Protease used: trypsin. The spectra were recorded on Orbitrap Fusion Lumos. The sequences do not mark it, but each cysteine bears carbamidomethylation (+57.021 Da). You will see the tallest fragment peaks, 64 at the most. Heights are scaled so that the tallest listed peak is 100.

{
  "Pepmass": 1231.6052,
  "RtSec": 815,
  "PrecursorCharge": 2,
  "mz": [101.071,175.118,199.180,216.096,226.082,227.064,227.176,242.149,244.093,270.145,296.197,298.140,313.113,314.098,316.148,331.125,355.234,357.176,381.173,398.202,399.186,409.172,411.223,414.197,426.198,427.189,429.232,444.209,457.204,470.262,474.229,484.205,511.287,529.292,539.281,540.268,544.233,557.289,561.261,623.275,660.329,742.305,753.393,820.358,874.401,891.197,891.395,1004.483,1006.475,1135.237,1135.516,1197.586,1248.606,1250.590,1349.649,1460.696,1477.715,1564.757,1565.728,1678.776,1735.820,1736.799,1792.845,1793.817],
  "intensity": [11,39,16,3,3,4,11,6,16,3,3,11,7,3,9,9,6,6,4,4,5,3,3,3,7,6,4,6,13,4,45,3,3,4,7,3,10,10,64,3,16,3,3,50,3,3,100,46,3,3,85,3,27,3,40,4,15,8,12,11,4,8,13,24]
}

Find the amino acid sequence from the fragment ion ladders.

Precursor m/z = 1231.6052, charge = 2+, neutral mass = 2461.196 Da.

The y-ion series, read from the C-terminus, with a start of 19.018 (water plus a proton):
y1 175.118: +156.100 = R
y? 474.229: +299.111 = an unread stretch
y? 561.261: +87.032 = S
y? 660.329: +99.068 = V
y? 820.358: +160.029 = C(+57.02)
y? 891.395: +71.037 = A
y? 1004.483: +113.088 = L/I
y? 1135.516: +131.033 = M
y? 1248.606: +113.090 = L/I
y? 1349.649: +101.043 = T
y? 1477.715: +128.066 = Q
y? 1564.757: +87.042 = S
y? 1735.820: +171.063 = tentatively G + N, order unknown
y? 1792.845: +57.025 = G
Spacing between the final y ion and MH+: 669.36 = an unread stretch

b-ion ladder, read starting at the N-terminus, from a single proton (1.007):
b2 227.176: +226.169 = maybe L/I + L/I
b3 355.234: +128.058 = Q
b4 470.262: +115.028 = D
b5 557.289: +87.027 = S

Joining the ladders at b 557.289 and y 1792.845: 113.08 = L/I

These steps get as far as (226.169 Da)QDSLG(171.063 Da)SQTLMLACVS(299.111 Da)R, leaving the gaps open. Read L as L or I.

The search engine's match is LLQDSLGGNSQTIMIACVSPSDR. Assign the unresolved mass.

- LL: calculated 226.168, observed 226.169
- GN: calculated 171.064, observed 171.063
- PSD: calculated 299.112, observed 299.111
Calculated mass 2461.194 Da; observed 2461.196 Da.

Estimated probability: 0.99
Annotated peaks: imm Q 101.071 | y1 175.118 | a2 199.180 | internal-SQ 216.096 | b2 227.176 | internal-LQ 242.149 | internal-QD 244.093 | internal-DSL-H2O 298.140 | internal-QDS-H2O 313.113 | internal-DSL 316.148 | internal-QDS 331.125 | b3 355.234 | internal-LQD 357.176 | internal-LQDS 444.209 | y4-NH3 457.204 | b4 470.262 | y4 474.229 | b5-H2O 539.281 | b5-NH3 540.268 | y5-NH3 544.233 | b5 557.289 | y5 561.261 | y6 660.329 | y7 820.358 | y8 891.395 | y9 1004.483 | y10 1135.516 | b12-NH3 1197.586 | y11 1248.606 | y12 1349.649 | y13-NH3 1460.696 | y13 1477.715 | y14 1564.757 | y15 1678.776 | y16 1735.820 | y17 1792.845